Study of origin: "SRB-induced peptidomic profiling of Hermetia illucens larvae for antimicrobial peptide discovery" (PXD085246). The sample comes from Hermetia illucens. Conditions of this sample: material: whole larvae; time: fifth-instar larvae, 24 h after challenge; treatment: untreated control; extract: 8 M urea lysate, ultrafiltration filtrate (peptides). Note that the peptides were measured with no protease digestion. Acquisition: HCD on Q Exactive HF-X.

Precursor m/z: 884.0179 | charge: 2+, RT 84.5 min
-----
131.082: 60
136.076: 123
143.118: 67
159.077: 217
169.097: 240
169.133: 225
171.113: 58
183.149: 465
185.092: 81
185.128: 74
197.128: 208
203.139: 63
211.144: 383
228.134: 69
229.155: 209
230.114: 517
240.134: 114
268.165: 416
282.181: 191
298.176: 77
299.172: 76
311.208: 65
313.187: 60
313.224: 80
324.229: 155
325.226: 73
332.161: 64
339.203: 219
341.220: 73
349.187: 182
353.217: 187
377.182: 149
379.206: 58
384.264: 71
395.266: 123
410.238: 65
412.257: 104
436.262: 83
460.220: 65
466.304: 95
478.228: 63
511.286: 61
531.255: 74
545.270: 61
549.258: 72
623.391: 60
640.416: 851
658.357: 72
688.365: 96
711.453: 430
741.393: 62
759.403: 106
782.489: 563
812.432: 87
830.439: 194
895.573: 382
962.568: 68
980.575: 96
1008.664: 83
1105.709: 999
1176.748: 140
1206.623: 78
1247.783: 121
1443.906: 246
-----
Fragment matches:
143.118 → a2
171.113 → b2
185.128 → y2-18
203.139 → y2
228.134 → b3
313.224 → a4
341.220 → b4
384.264 → a5
412.257 → b5
962.568 → b11-18
980.575 → b11
Ranking:
1. AVGIAPLGTLSPLSSSIAL (90%)
Mods: none
Chemical formula: C80H139N19O25
Mass error: +1.3 ppm
Bonds covered: 6 of 18
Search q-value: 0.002
Stretches of unproven order: A1-V2, P6-S11, P12-I17, A18-L19